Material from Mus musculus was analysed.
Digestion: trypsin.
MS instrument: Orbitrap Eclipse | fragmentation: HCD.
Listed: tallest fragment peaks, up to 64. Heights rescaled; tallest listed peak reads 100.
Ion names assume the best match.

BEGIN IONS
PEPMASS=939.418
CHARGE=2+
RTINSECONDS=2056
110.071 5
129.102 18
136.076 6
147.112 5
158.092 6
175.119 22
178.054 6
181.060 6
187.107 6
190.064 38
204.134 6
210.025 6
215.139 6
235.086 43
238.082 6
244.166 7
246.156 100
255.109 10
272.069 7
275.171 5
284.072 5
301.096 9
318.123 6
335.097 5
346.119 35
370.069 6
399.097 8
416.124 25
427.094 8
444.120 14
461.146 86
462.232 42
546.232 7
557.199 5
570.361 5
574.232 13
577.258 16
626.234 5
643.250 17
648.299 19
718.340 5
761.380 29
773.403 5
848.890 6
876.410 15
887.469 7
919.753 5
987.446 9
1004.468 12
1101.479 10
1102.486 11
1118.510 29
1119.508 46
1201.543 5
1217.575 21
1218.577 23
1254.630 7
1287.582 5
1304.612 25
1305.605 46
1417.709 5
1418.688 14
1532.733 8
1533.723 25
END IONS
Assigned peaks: 175.119 y1 +R, 246.156 y2 +A, 462.232 y4 +TD, 577.258 y5 +D, 648.299 y6 +A, 761.380 y7 +L, 876.410 y8 +D, 1004.468 y9 +Q, 1118.510 y10 +N, 1217.575 y11 +V, 1304.612 y12 +S, 1417.709 y13 +L, 1532.733 y14 +D, 346.119 b2 +(cam)-C(cam)Q, 461.146 b3 +D, 574.232 b4 +L, 158.092 y1-17, 987.446 y9-17, 1101.479 y10-17, 1287.582 y12-17, 444.120 b3-17, 557.199 b4-17, 643.250 b5-18, 190.064 a1, 318.123 a2, 546.232 a4, 187.107 int(SV), 1102.486 y10-17 13C, 1218.577 y11 13C
Shortlist:
1. (cam)-C(cam)QDLSVNQDLADTDAR (0.70)